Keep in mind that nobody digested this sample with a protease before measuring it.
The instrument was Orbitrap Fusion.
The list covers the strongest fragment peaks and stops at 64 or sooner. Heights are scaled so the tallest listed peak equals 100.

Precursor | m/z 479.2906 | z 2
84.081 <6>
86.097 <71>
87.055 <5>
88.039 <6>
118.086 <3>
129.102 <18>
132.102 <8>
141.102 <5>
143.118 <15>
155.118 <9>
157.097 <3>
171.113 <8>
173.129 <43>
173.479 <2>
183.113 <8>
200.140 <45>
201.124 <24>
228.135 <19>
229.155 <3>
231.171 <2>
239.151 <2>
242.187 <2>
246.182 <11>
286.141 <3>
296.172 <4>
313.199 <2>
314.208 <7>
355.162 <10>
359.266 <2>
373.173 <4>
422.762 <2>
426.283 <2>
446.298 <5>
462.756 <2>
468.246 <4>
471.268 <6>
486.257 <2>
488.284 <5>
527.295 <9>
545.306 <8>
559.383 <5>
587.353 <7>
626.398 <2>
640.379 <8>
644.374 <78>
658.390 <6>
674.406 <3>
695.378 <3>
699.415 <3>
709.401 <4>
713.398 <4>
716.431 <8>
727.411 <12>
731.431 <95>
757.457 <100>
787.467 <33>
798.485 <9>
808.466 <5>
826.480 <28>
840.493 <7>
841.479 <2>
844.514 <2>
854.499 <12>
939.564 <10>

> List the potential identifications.
SLIGVRVDV (very high)

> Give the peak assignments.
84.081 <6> ?
86.097 <71> imm(L/I)
87.055 <5> ?
88.039 <6> imm(D)
118.086 <3> y1
129.102 <18> int. GV-CO
132.102 <8> ?
141.102 <5> ?
143.118 <15> int. IG-CO
155.118 <9> ?
157.097 <3> int. GV
171.113 <8> int. IG
173.129 <43> a2
173.479 <2> ?
183.113 <8> b2-H2O
200.140 <45> ?
201.124 <24> b2
228.135 <19> ?
229.155 <3> ?
231.171 <2> ?
239.151 <2> ?
242.187 <2> ?
246.182 <11> ?
286.141 <3> ?
296.172 <4> ?
313.199 <2> int. GVR
314.208 <7> b3
355.162 <10> ?
359.266 <2> ?
373.173 <4> ?
422.762 <2> ?
426.283 <2> int. IGVR
446.298 <5> ?
462.756 <2> ?
468.246 <4> ?
471.268 <6> ?
486.257 <2> ?
488.284 <5> y4
527.295 <9> ?
545.306 <8> ?
559.383 <5> ?
587.353 <7> y5
626.398 <2> b6
640.379 <8> ?
644.374 <78> y6
658.390 <6> ?
674.406 <3> ?
695.378 <3> ?
699.415 <3> ?
709.401 <4> ?
713.398 <4> ?
716.431 <8> ?
727.411 <12> ?
731.431 <95> ?
757.457 <100> y7
787.467 <33> ?
798.485 <9> ?
808.466 <5> ?
826.480 <28> ?
840.493 <7> b8
841.479 <2> ?
844.514 <2> ?
854.499 <12> ?
939.564 <10> ?

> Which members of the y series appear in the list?
y1, y4, y5, y6 and y7.

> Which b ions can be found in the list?
b2, b3, b6 and b8.

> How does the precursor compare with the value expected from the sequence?
Taking 479.2900 as the calculated m/z, the error equals +1.2 ppm.